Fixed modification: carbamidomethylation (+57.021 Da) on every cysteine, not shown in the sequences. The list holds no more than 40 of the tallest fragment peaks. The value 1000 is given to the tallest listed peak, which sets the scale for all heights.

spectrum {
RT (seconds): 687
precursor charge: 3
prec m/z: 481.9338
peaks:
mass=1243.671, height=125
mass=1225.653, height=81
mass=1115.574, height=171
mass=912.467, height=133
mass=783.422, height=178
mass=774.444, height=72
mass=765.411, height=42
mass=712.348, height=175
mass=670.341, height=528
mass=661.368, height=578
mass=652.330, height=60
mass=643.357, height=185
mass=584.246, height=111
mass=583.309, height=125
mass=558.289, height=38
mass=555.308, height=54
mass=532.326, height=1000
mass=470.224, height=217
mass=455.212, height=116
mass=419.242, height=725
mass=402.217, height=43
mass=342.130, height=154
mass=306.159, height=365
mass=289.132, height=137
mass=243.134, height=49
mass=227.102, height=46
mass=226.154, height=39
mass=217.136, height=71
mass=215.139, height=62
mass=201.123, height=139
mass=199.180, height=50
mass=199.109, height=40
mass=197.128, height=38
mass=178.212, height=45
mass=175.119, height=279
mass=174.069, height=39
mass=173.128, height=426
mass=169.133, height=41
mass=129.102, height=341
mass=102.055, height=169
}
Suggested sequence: TVKPEDLELLMR, secure
Mods: none
Chemical formula: C63H110N16O20S
Calculated monoisotopic mass: 1442.7803 Da
Intensity explained: 85%
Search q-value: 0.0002
Residues the ladder does not order: T1-V2, P4-E5
Assigned peaks: 102.055 = immonium E, 173.128 = a2, 175.119 = y1, 199.109 = int. PE-28, 201.123 = b2, 215.139 = int. LE-28, 226.154 = int. KP, 227.102 = int. PE, 243.134 = int. LE, 289.132 = y2-17, 306.159 = y2, 342.130 = int. PED, 402.217 = y3-17, 419.242 = y3, 455.212 = int. PEDL, 470.224 = int. KPED, 532.326 = y4, 555.308 = b5, 558.289 = y9^2, 643.357 = y5-18, 652.330 = b6-18, 661.368 = y5, 670.341 = b6, 765.411 = b7-18, 783.422 = b7, 912.467 = b8, 1115.574 = y9, 1225.653 = y10-18, 1243.671 = y10

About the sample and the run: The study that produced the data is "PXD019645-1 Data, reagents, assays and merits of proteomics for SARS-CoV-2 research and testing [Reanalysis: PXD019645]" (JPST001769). Peptides were produced with trypsin as the protease. Measurements were performed with Orbitrap Fusion Lumos as the instrument.